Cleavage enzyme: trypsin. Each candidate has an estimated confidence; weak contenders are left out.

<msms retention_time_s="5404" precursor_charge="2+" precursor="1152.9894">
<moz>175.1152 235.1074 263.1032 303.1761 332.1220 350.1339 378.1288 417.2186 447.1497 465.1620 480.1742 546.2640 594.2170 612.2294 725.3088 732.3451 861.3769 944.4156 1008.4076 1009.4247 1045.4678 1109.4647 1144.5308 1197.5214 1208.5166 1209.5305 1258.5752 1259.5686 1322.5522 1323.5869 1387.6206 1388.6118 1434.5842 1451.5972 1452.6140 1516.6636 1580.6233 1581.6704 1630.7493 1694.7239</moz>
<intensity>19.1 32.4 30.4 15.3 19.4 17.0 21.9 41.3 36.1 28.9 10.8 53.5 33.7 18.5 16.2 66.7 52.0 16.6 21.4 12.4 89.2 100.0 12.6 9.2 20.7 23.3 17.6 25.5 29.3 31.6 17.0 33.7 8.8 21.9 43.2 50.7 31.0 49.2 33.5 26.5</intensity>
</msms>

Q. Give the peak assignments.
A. 303.1761 [y2 +QR]; 417.2186 [y3 +N]; 546.2640 [y4 +E]; 732.3451 [y5 +W]; 861.3769 [y6 +E]; 1008.4076 [y7 +M(+15.99)]; 1109.4647 [y8 +T]; 1208.5166 [y9 +V]; 1451.5972 [y11 +EN]; 263.1032 [b2 +DF]; 378.1288 [b3 +D]; 465.1620 [b4 +S]; 612.2294 [b5 +F]; 725.3088 [b6 +L]; 944.4156 [y7-CH4SO]; 1045.4678 [y8-CH4SO]; 1144.5308 [y9-CH4SO]; 1258.5752 [y10-CH4SO]; 1387.6206 [y11-CH4SO]; 1434.5842 [y11-NH3]; 1516.6636 [y12-CH4SO]; 447.1497 [b4-H2O]; 594.2170 [b5-H2O]; 235.1074 [a2]; 350.1339 [a3]; 1209.5305 [y9 iso1]; 1259.5686 [y10-CH4SO iso1]

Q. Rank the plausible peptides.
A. DFDSFLEENVTM(+15.99)EWENQR (0.99)

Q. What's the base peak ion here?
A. The peak at m/z 1109.4647 is the ion y8, which here means the last 8 residues (TMEWENQR), charge 1+.

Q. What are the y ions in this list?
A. y2, y3, y4, y5, y6, y7, y8, y9 and y11.

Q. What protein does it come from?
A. Nucleoporin-interacting protein NIC96 (SMACR_02409, A0A8S8ZKL7), residues 341 to 358.